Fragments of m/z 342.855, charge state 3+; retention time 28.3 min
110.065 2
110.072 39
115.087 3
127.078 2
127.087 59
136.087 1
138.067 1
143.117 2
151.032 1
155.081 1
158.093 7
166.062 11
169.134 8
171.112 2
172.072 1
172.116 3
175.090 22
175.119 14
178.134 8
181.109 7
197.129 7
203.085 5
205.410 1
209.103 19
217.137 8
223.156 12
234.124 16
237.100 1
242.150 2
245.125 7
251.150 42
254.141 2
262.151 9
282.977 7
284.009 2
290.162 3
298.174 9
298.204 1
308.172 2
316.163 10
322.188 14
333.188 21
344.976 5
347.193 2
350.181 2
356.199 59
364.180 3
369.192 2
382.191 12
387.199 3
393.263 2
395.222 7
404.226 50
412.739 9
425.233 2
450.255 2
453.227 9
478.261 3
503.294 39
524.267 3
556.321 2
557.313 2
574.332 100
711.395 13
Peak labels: y1 (175.119) | y2 (262.151) | y3 (333.188) | y4 (404.226) | y5 (503.294) | y6 (574.332) | y7 (711.395) | y7^2+ (356.199) | y8^2+ (412.739) | y9^2+ (478.261) | b2 (203.085) | b4 (453.227) | b5 (524.267) | y1-NH3 (158.093) | y2-NH3 (245.125) | y4-NH3 (387.199) | y6-H2O (556.321) | y7-H2O^2+ (347.193) | a2 (175.090) | a4 (425.233) | internal AV-CO (143.117) | internal AV (171.112) | internal HA-CO (181.109) | internal HA (209.103) | internal LH-CO (223.156) | internal AVA (242.150) | internal LH (251.150) | internal HAV (308.172) | internal LHA (322.188) | internal MLH (382.191) | imm H (110.072)
Proposed peptide: AMLHAVAASR (very high)
PTMs: none
Formula: C43H75N15O12S
Intensity explained: 73%
Bond coverage: 9 of 9
Protein's organism: Homo sapiens
Neutral mass: 1025.543 Da
Order not fixed by the main ion series: none

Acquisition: This sample is of Homo sapiens origin. Precursors were fragmented using HCD.